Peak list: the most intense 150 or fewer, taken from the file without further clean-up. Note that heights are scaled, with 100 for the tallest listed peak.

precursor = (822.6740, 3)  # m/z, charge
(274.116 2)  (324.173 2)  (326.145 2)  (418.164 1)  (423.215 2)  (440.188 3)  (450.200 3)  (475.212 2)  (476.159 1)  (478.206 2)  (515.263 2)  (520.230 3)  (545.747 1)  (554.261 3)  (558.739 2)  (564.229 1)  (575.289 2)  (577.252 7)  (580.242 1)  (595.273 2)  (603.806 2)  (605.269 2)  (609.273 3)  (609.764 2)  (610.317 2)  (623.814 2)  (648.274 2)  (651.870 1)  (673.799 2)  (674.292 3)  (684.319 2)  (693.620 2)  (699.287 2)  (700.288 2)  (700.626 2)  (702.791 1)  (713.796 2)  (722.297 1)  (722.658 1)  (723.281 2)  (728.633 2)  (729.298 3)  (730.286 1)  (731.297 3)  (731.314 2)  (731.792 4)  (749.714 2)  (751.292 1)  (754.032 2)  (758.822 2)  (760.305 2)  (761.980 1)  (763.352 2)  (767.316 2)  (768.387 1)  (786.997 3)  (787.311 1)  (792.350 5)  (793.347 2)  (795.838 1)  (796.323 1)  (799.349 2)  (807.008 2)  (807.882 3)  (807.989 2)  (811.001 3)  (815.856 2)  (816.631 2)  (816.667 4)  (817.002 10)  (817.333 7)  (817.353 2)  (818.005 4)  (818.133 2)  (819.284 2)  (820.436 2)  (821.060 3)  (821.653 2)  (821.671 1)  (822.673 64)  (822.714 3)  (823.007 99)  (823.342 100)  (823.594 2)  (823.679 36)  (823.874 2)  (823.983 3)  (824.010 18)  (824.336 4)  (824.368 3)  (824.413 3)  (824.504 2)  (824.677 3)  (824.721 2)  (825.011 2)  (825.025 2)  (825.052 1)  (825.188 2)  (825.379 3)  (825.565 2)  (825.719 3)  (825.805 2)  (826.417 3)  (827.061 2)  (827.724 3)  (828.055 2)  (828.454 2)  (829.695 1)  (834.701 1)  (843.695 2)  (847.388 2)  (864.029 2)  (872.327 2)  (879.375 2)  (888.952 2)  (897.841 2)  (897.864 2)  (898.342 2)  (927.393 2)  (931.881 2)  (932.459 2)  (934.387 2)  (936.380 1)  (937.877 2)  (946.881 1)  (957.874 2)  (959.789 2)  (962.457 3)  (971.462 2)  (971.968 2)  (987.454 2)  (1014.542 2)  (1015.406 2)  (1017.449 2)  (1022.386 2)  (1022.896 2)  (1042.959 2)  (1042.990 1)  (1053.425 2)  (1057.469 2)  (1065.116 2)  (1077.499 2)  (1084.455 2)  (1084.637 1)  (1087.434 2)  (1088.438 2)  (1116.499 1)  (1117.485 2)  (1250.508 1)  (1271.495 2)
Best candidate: [Gln->pyro-Glu]-QATSPHWSTHTEDAGYC[Carbamidomethyl]MEFK
Probability: 0.90
PTMs: cyclisation to pyroglutamate on the N-terminus and carbamidomethylation on C17; Mass error: -2.1 ppm; Bond coverage: 9 of 20; Species: Homo sapiens; Neutral mass: 2465.000 Da
Ions assigned: 423.22 y3 | 554.26 y4 | 934.39 y7 | 761.98 y19 3+ | 605.27 b6 | 1116.50 b10 | 558.74 b10 2+ | 609.27 b11 2+ | 673.80 b12 2+ | 731.30 b13 2+ | 1022.39 b18 2+ | 450.20 b5-H2O | 722.30 b13-H2O 2+ | 816.67 p-H2O 3+ | 817.00 p-NH3 3+ | 822.67 p 3+ | 731.79 b13 2+ isotope | 817.33 p-NH3 3+ isotope | 823.01 p 3+ isotope | 823.34 p 3+ 2nd isotope | 823.68 p 3+ 3rd isotope | 1022.90 b18 2+ isotope

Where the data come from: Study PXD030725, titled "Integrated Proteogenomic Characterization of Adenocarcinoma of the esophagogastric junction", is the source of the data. The sample is from Homo sapiens. Conditions of this sample: material: esophagogastric junction tissue. Digestion protease: trypsin. Mass spectrometer: autoflex.